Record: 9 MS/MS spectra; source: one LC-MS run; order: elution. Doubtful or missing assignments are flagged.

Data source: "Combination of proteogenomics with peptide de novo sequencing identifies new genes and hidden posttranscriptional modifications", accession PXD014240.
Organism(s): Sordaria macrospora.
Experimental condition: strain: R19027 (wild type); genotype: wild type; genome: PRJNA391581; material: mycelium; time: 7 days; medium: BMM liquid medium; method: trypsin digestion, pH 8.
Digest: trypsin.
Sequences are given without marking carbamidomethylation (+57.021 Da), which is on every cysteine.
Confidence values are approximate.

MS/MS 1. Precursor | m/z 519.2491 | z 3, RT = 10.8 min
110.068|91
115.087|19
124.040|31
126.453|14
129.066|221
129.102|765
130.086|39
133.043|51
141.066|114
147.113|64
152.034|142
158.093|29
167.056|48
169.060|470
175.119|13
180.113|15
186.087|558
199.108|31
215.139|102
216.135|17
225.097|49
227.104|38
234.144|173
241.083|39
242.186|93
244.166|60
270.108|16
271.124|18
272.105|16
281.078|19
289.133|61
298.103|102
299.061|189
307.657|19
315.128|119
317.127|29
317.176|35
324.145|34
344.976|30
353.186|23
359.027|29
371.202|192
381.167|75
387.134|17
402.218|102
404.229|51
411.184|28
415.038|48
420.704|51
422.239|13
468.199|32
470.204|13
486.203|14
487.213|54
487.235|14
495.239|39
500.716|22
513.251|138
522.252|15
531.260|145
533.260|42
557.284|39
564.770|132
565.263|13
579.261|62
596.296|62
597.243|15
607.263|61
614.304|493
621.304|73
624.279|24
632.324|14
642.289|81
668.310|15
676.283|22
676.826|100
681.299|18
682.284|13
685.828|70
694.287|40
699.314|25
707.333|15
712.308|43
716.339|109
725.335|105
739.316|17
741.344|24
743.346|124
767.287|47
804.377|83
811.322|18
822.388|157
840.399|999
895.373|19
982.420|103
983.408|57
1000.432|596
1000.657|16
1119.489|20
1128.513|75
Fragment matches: y1 (147.113); y2 (234.144); y3 (371.202); y4 (557.284); y5 (614.304); y5(2+) (307.657); y6 (743.346); y7 (840.399); y7(2+) (420.704); y8 (1000.432); y8(2+) (500.716); y9 (1128.513); y9(2+) (564.770); y10(2+) (621.304); y11(2+) (685.828); b2 (186.087); b3 (315.128); b6 (716.339); y1-H2O (129.102); y1-NH3 (130.086); y2-H2O (216.135); y5-H2O (596.296); y6-H2O (725.335); y7-H2O (822.388); y8-NH3 (983.408); y11-H2O(2+) (676.826); y12-NH3(2+) (741.344); b2-NH3 (169.060); b3-NH3 (298.103); b4-NH3 (411.184); b6-NH3 (699.314); b9-NH3 (982.420); a2 (158.093); p-H2O(3+) (513.251); int. PE-CO (199.108); int. HS (225.097); int. PE (227.104); int. LK (242.186); int. KC (289.133); int. WH (324.145); int. GWH (381.167); int. CPE (387.134); int. LKC (402.218); int. GWHS (468.199); int. PEGW (470.204); int. ELKC (531.260); int. PEGWH (607.263); imm. C(cam) (133.043)
Best hit: GQELKCPEGWHSK
How sure: 99%
PTMs: only the fixed ones
Intensity explained: 76%

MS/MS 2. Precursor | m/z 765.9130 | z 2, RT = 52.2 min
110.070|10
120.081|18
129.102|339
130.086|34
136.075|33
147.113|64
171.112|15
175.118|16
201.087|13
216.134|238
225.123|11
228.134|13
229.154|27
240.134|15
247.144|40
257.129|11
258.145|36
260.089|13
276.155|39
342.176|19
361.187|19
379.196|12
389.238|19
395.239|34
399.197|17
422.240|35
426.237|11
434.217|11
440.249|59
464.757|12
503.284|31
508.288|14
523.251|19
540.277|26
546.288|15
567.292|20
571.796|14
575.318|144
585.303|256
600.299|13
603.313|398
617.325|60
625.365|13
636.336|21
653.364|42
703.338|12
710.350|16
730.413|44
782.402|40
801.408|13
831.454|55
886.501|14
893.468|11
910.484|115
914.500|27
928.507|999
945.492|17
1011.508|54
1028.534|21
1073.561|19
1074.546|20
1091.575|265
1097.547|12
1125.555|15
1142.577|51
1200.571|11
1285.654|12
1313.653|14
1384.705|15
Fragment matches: y1 (147.113); y2 (276.155); y3 (389.238); y4 (503.284); y5 (617.325); y6 (730.413); y7 (831.454); y8 (928.507); y8(2+) (464.757); y9 (1091.575); y9(2+) (546.288); b2 (225.123); b4 (440.249); b5 (603.313); b7 (801.408); b8 (914.500); b9 (1028.534); b10 (1142.577); b10(2+) (571.796); b12 (1384.705); y1-H2O (129.102); y1-NH3 (130.086); y2-H2O (258.145); y5-NH3 (600.299); y9-H2O (1073.561); y9-NH3 (1074.546); b4-H2O (422.240); b5-H2O (585.303); b6-NH3(2+) (342.176); b9-NH3 (1011.508); b10-NH3 (1125.555); a5 (575.318); a8 (886.501); int. SK (216.134); int. LN (228.134); int. SKY-H2O (361.187); int. SKY (379.196); int. PTLNN (540.277); int. PTLNNL (653.364); imm. Y (136.075)
Best hit: (-18.01)-ELSKYPTLNNLEK
How sure: 70%
Runners-up: something else, 30%

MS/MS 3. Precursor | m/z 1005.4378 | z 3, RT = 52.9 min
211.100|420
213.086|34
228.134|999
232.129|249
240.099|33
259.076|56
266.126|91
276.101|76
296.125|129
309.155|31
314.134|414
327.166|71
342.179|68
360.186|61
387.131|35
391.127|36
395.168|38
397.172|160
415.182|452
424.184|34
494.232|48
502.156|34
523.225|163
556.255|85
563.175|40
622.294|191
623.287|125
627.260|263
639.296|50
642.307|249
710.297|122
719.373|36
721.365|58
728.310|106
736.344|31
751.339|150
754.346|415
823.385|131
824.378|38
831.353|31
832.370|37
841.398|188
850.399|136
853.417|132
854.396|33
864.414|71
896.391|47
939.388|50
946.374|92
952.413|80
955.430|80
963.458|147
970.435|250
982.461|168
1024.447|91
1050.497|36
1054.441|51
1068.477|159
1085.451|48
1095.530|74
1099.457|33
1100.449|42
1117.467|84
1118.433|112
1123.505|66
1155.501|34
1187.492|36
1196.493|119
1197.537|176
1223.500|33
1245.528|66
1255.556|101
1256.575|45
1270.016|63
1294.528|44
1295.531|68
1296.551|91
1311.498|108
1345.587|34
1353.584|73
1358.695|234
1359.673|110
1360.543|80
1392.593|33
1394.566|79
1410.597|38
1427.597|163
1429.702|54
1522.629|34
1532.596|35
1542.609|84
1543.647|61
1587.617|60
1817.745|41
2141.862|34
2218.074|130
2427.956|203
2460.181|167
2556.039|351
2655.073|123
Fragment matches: y3 (232.129); y4 (360.186); y7 (754.346); y8 (853.417); y9 (982.461); y10 (1095.530); y11 (1255.556); y13 (1427.597); y16 (1817.745); y24(2+) (1345.587); b2 (228.134); b6 (642.307); b8 (854.396); b9 (955.430); b23 (2655.073); y4-H2O (342.179); y7-H2O (736.344); y12-NH3 (1353.584); y13-NH3 (1410.597); b7-H2O (721.365); b10-H2O (1050.497); int. PTD-H2O (296.125); int. QPT-H2O (309.155); int. PTD (314.134); int. QPT (327.166); int. M(+15.99)QD (391.127); int. HQE (395.168); int. PTDT (415.182); int. EVHQ (494.232); int. HQEQ (523.225); int. PTDTPD (627.260)
Best hit: VQPTDTPDTLEM(+15.99)QDGDCLEVHQEQVGG
How sure: 99%
PTMs: oxidation on M12
Intensity explained: 43%

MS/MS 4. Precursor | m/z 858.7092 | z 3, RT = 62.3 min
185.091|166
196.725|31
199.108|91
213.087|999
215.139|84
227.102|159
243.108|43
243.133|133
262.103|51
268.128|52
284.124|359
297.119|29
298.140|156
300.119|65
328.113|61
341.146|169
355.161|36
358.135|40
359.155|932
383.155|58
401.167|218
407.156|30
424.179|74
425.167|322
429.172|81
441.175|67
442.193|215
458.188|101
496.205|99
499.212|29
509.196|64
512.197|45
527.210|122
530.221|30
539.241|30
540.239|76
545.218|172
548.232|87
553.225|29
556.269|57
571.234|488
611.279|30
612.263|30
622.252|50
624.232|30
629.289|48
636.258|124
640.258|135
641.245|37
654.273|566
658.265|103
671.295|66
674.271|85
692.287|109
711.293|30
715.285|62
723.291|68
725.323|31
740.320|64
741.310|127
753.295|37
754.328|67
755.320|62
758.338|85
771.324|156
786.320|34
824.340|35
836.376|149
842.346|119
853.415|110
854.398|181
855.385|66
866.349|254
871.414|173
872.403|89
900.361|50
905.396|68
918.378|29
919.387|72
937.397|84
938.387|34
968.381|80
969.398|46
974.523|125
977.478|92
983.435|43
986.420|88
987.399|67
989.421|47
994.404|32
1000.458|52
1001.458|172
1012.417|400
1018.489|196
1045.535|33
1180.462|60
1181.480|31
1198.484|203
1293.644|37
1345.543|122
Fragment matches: y3 (262.103); y4 (359.155); y6 (571.234); y7 (658.265); y8 (715.285); y9 (786.320); y11 (1012.417); b2 (243.133); b5 (556.269); b6 (671.295); b8 (871.414); b9 (1018.489); y4-H2O (341.146); y6-H2O (553.225); y7-H2O (640.258); y11-H2O (994.404); b5-NH3 (539.241); b6-NH3 (654.273); b7-H2O (754.328); b7-NH3 (755.320); b9-NH3 (1001.458); a2 (215.139); int. PDA (284.124); int. PEA (298.140); int. SPD (300.119); int. DPD (328.113); int. PEAG (355.161); int. NQD (358.135); int. PTSD (401.167); int. PDPD (425.167); int. ANQD (429.172); int. PEAGS (442.193); int. PTSDG (458.188); int. PDPDA (496.205); int. PTSDGS (545.218)
Best hit: IEANQDTVFPTSDGSPEAGSPDPDAG
How sure: 90%
PTMs: none
Intensity explained: 50%

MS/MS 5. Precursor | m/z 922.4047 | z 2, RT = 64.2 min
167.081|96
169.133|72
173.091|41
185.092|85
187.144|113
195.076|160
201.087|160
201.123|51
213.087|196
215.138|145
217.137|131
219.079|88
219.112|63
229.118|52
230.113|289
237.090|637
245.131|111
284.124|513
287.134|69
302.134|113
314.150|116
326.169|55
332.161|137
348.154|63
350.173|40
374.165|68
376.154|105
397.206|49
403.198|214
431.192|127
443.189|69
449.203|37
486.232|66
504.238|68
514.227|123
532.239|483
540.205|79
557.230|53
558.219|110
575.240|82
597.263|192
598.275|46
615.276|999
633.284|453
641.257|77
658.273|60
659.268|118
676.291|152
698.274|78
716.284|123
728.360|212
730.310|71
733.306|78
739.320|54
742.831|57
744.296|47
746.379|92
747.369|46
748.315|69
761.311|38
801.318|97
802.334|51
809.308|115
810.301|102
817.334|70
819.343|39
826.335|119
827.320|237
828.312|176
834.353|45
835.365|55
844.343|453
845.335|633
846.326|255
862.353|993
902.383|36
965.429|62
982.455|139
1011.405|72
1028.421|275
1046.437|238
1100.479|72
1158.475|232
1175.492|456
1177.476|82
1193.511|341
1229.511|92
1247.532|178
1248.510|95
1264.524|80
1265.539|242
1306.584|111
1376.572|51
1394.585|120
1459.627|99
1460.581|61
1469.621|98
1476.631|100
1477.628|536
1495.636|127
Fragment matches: y2 (237.090); y3 (350.173); y9 (982.455); b2 (230.113); b3 (287.134); b4 (374.165); b6 (575.240); b7 (676.291); b8 (733.306); b9 (862.353); b11 (1046.437); b12 (1193.511); b13 (1264.524); y2-H2O (219.079); y3-H2O (332.161); y6-H2O (633.284); b2-NH3 (213.087); b5-H2O (443.189); b6-H2O (557.230); b6-NH3 (558.219); b7-H2O (658.273); b7-NH3 (659.268); b8-NH3 (716.284); b9-H2O (844.343); b9-NH3 (845.335); b11-H2O (1028.421); b12-H2O (1175.492); b14-NH3 (1376.572); b15-H2O (1476.631); a9 (834.353); int. PS-H2O (167.081); int. AE-CO (173.091); int. PS (185.092); int. TI-CO (187.144); int. AE (201.087); int. TI (215.138); int. IM-CO (217.137); int. FA (219.112); int. IM (245.131); int. GEP (284.124); int. AET (302.134); int. FAE (348.154); int. PSFA (403.198); int. FAET (449.203); int. PSFAE (532.239)
Best hit: TQGSSNTGEPSFAETIMS
How sure: 99%
PTMs: none
Intensity explained: 57%

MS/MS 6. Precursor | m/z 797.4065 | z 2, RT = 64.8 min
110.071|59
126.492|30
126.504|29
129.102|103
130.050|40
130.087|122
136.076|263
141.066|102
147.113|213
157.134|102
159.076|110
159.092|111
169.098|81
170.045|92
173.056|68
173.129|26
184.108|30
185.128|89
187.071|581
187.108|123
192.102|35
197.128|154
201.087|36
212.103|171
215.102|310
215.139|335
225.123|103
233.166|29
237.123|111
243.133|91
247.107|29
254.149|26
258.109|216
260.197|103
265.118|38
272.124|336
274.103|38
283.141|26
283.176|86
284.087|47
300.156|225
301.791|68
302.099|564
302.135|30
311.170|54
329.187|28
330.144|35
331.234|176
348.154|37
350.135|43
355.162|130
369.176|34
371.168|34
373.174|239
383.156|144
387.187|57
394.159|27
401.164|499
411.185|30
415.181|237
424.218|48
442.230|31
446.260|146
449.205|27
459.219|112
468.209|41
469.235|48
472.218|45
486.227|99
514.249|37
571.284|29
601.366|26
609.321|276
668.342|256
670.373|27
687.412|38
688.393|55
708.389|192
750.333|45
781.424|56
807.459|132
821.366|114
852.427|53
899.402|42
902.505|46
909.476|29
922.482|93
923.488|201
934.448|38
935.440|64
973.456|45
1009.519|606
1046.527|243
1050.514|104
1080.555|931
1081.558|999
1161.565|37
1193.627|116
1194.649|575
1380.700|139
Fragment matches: y1 (147.113); y2 (260.197); y3 (331.234); y4 (446.260); y5 (609.321); y6 (708.389); y7 (807.459); y8 (922.482); y9 (1009.519); y10 (1080.555); y11 (1193.627); b2 (215.102); b3 (272.124); b4 (401.164); b5 (514.249); y1-H2O (129.102); y1-NH3 (130.087); b4-H2O (383.156); a2 (187.108); a4 (373.174); int. ASD (274.103); int. DGE-H2O (284.087); int. GEI (300.156); int. DGE (302.099); int. SDV (302.135); int. YN(+0.98)A (350.135); int. IASD (387.187); int. DGEI (415.181); int. VYN(+0.98)A (449.205); imm. Y (136.076); y10 M+1 (1081.558)
Best hit: VDGEIASDVVYN(+0.98)AIK
How sure: 99%
PTMs: deamidation on N12
Intensity explained: 54%

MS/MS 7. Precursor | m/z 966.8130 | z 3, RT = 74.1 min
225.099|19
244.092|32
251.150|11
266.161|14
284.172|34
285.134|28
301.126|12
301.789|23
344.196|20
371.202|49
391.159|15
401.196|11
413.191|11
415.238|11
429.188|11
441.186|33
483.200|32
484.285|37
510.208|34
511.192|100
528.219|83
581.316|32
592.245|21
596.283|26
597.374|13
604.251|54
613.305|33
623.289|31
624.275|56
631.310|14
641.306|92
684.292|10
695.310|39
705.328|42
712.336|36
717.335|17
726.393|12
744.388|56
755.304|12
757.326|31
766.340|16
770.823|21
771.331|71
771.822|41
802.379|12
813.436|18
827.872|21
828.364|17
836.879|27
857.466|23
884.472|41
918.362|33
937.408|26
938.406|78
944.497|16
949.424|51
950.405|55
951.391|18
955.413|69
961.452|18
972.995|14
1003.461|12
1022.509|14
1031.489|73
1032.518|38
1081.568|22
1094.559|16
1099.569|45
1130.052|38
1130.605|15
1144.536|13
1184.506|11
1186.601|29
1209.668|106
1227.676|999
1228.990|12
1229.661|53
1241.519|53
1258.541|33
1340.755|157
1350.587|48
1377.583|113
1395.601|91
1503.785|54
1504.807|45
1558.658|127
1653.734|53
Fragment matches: y2 (284.172); y3 (371.202); y4 (484.285); y5 (597.374); y7 (813.436); y8 (884.472); y10 (1130.605); y11 (1227.676); y12 (1340.755); b2 (244.092); b3 (391.159); b4 (528.219); b5 (641.306); b6 (712.336); b12 (1258.541); b13 (1395.601); b14 (1558.658); y2-H2O (266.161); y11-H2O (1209.668); b4-H2O (510.208); b4-NH3 (511.192); b5-H2O (623.289); b5-NH3 (624.275); b6-NH3 (695.310); b8-NH3(2+) (441.186); b9-H2O (949.424); b9-NH3 (950.405); b11-NH3 (1184.506); b12-NH3 (1241.519); b13-H2O (1377.583); b14-H2O(2+) (770.823); b14-NH3(2+) (771.331); b15-H2O (1653.734); b15-NH3(2+) (827.872); a5 (613.305); int. SH (225.099); int. HI (251.150); int. FH (285.134); int. HY (301.126); int. PVF (344.196); int. YAGH (429.188); int. PVFASE (631.310)
Best hit: QDFHIAGES(-18.01)YAGHYIPVFASEILSHK
How sure: 55%
Runners-up: QDFHIAGE(-18.01)SYAGHYIPVFASEILSHK, 30%
Localization is not certain.

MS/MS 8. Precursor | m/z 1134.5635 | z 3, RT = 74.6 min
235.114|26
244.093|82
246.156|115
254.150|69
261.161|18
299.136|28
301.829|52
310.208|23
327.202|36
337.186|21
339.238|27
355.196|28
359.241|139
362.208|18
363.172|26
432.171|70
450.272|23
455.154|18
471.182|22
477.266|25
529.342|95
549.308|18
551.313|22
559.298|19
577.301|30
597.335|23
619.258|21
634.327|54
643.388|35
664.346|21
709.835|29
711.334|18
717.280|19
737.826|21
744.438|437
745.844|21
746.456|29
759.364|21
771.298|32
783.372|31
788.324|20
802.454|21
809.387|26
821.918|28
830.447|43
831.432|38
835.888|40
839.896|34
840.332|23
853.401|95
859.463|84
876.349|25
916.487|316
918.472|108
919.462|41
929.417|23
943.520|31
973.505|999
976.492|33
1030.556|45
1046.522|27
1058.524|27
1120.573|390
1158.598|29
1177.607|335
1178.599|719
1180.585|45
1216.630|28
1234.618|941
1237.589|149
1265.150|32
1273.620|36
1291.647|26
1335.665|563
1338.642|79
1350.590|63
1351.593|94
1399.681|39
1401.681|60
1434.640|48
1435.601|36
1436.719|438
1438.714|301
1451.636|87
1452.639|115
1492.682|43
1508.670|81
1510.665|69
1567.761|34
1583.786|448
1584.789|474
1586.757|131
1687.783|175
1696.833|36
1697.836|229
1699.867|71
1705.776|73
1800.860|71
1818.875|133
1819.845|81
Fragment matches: y2 (246.156); y3 (359.241); y5 (529.342); y6 (643.388); y7 (744.438); y8 (859.463); y9 (916.487); y10 (973.505); y11 (1120.573); y12 (1177.607); y13 (1234.618); y14 (1335.665); y15 (1436.719); y16 (1583.786); b4 (432.171); b8 (717.280); b9 (788.324); b14 (1351.593); b15 (1452.639); b18 (1705.776); b18(2+) (853.401); b19 (1818.875); b3-H2O (299.136); b5-H2O (471.182); b9-NH3 (771.298); b15-H2O (1434.640); b15-NH3 (1435.601); b18-H2O (1687.783); b19-H2O (1800.860); int. QD (244.093); int. GPV (254.150); int. IF (261.161); int. TGPV (355.196); int. IFT (362.208); y16 M+1 (1584.789)
Best hit: STQDGGNGASPHQ(+0.98)LTGPVIFTTGGFGGDTNGLLAR
How sure: 45%
Runners-up: STQDGGN(+0.98)GASPHQLTGPVIFTTGGFGGDTNGLLAR, 25%; STQDGGNGASPHQLTGPVIFTTGGFGGDTNGLLAR with an M+1 precursor, 15%
A deamidated peptide is hard to tell from a heavier isotope of the unmodified one.

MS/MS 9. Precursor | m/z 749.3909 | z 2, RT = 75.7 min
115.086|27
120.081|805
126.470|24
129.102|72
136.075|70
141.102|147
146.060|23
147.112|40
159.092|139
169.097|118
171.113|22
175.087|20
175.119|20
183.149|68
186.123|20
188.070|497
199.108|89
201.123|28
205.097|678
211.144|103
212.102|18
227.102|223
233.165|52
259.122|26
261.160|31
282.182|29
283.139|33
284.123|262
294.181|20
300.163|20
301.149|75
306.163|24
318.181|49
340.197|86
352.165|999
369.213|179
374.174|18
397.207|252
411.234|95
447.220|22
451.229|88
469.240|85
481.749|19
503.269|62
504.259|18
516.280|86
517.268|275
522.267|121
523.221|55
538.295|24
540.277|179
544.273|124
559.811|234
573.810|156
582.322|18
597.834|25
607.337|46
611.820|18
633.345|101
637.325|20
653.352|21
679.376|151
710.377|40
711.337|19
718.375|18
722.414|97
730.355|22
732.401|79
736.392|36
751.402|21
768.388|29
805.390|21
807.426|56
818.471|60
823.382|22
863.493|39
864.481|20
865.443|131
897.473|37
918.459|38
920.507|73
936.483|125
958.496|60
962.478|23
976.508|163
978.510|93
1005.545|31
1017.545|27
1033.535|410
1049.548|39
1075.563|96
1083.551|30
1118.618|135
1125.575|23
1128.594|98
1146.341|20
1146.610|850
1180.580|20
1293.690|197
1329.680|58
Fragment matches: y1 (205.097); y2 (352.165); y4 (522.267); y8 (958.496); y12 (1329.680); b2 (169.097); b4 (283.139); b5 (411.234); b6 (540.277); b7 (637.325); b10 (976.508); b11 (1033.535); b11(2+) (517.268); b12 (1146.610); b12(2+) (573.810); b13 (1293.690); y4-H2O (504.259); y6-H2O (730.355); b8-H2O (732.401); b12-H2O (1128.594); a2 (141.102); a12 (1118.618); int. GL (171.113); int. PL-CO (183.149); int. GK (186.123); int. EP-CO (199.108); int. PL (211.144); int. PGG (212.102); int. EP (227.102); int. LF-CO (233.165); int. LF (261.160); int. PEG (284.123); int. GLF (318.181); int. PGGK (340.197); int. LPEG (397.207); int. EGLF (447.220); int. PGGKE (469.240); int. PEGLF (544.273); imm. F (120.081); imm. W (159.092)
Best hit: APGGKEPLPEGLFW
How sure: 99%
PTMs: none
Intensity explained: 68%